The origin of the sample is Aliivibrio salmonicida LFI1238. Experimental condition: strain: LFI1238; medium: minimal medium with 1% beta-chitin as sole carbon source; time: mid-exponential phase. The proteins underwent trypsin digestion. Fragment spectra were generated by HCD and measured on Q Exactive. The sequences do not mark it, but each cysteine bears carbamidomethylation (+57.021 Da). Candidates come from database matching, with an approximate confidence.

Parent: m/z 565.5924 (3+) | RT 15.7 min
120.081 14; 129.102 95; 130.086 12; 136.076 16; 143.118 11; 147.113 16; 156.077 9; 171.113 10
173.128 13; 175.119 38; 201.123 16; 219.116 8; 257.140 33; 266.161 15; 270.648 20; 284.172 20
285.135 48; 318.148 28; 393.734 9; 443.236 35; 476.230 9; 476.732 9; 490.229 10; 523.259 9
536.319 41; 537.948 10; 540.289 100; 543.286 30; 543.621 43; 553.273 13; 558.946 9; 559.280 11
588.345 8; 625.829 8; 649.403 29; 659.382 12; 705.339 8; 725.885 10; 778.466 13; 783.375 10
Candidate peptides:
#1 VAM[+15.9949]VYGQM[+15.9949]NEPPGNR (90%)
PTMs: oxidation on M3 and oxidation on M8; Mass error: +0.1 ppm; Matched intensity: 32%; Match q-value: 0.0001; Taxon: Aliivibrio salmonicida; Measured neutral mass: 1693.755 Da
Annotation: [(540.289, "y5"), (175.119, "y1"), (443.236, "y4"), (318.148, "b3"), (270.648, "y5++"), (136.076, "imm. Y"), (143.118, "a2"), (783.375, "y7"), (171.113, "b2"), (523.259, "y5-NH3")]